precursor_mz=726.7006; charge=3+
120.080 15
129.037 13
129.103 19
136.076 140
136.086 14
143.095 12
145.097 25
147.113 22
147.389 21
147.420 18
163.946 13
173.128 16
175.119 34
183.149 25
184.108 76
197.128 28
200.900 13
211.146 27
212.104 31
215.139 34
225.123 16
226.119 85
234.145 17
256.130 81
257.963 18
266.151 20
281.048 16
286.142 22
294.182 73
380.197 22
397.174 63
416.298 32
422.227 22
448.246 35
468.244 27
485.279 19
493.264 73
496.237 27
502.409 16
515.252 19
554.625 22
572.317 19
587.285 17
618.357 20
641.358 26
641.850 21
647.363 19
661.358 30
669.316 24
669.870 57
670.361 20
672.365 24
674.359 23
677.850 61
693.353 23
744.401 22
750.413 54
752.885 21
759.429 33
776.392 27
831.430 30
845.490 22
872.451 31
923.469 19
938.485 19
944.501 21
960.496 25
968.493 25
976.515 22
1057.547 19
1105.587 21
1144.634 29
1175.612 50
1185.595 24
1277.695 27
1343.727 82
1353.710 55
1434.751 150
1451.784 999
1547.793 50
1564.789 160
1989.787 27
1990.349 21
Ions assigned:
- 129.103: y1-H2O
- 147.113: y1
- 215.139: a2
- 225.123: b2-H2O
- 397.174: b4-H2O
- 416.298: y3
- 496.237: b5-H2O
- 618.357: y5
- 674.359: y12 2+
- 776.392: y14 2+
- 845.490: y7
- 968.493: y18 2+
- 976.515: y8
- 1175.612: y10
Peptide: ELGDVLGM(+15.99)ATAQMNISDLRK
Conf.: 0.90
Not ruled out: n/a
Elemental formula: C90H156N26O32S2
Theoretical neutral mass: 2177.0820 Da
Error: -0.9 ppm
Explained intensity: 11%
From protein: G-protein-signaling modulator 2 (LOC113504072, A0A7E5WP89)
Organism: Trichoplusia ni
Stretches of unproven order: E1-L2, G3-L6, G7-M8, A9-T10, A11-Q12, N14-I15, S16-D17, L18-R19

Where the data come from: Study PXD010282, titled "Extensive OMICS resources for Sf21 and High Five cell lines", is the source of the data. Organisms in this study: Spodoptera frugiperda and Trichoplusia ni. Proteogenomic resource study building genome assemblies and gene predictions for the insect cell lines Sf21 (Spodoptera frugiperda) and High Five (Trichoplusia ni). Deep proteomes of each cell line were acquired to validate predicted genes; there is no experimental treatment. The sample: strain: High Five; material: cells; extract: tryptic peptides, high pH reversed-phase prefractionated; method: MaxQuant Andromeda peak list, HCD FTMS. The sample was digested using trypsin. Charge deconvolution was applied to those fragments whose charge was readable.